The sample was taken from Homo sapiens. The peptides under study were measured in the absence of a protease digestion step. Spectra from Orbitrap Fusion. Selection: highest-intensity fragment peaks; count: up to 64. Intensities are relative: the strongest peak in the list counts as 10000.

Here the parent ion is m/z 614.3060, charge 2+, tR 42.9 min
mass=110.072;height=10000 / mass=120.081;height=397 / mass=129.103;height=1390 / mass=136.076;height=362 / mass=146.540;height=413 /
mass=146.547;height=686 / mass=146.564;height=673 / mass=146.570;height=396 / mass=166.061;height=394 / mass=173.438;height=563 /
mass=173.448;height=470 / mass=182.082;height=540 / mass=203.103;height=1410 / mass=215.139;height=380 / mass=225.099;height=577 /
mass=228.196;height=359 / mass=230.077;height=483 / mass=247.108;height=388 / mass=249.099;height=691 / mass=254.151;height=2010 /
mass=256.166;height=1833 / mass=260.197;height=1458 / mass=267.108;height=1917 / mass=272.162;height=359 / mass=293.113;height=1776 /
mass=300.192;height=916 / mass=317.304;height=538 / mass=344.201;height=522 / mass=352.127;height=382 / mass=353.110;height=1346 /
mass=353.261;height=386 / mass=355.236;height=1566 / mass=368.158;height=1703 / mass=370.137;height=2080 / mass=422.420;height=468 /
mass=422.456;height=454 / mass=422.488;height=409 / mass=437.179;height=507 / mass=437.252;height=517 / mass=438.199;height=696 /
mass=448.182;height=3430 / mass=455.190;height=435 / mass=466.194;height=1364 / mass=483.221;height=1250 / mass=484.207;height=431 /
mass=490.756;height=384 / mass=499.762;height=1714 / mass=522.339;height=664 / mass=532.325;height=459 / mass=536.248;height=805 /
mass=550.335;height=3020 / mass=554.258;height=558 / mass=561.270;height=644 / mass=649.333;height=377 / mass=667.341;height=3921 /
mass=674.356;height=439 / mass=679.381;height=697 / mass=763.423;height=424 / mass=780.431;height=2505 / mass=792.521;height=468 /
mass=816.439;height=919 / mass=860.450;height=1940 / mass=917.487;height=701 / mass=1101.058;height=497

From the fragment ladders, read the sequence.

From precursor m/z 614.3060 and charge 2+, the neutral mass comes to 1226.597 Da.

The y-ion series, read from the C-terminus, with a start of 19.018 (water plus a proton):
y1 182.082: +163.064 = Y
y3 448.182: +266.100 = a gap, perhaps E + H
y4 561.270: +113.088 = L/I
y5 674.356: +113.086 = L/I
y ion 860.450: +186.094 = a gap, perhaps W, or S + V
Delta (MH+ - last y): 367.15 = a stretch of undetermined residues

The b ions, taken from the N-terminus, build up from a proton (1.007):
b ion 368.158: +367.151 = a stretch of undetermined residues
b ion 455.190: +87.032 = S
b ion 554.258: +99.068 = V
b ion 667.341: +113.083 = L/I
b ion 780.431: +113.090 = L/I
b ion 917.487: +137.056 = H
Whole peptide (MH+, less water) minus the last b ion: 292.11 = a gap, perhaps E + Y

b 917.487 plus y 182.082 differs from the neutral mass plus two protons by 129.04 = E

These steps get as far as [367.151 Da]SVLLHEY, leaving the gaps open. Read L as L or I.

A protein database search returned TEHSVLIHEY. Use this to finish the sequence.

- TEH: calculated 367.149, observed 367.151
Calculated mass 1226.593 Da; observed 1226.597 Da.

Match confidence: confident, 99%
Interpreted peaks:
- 110.072: Imm-H
- 136.076: Imm-Y
- 182.082: y1
- 203.103: a2
- 225.099: int(HS)
- 249.099: int(EH-H2O)
- 267.108: int(EH)
- 293.113: y2-H2O
- 300.192: int(SVL)
- 368.158: b3
- 437.179: b4-H2O
- 437.252: int(HSVL)
- 448.182: y3
- 455.190: b4
- 536.248: b5-H2O
- 554.258: b5
- 561.270: y4
- 649.333: b6-H2O
- 667.341: b6
- 674.356: y5
- 780.431: b7
- 860.450: y7
- 917.487: b8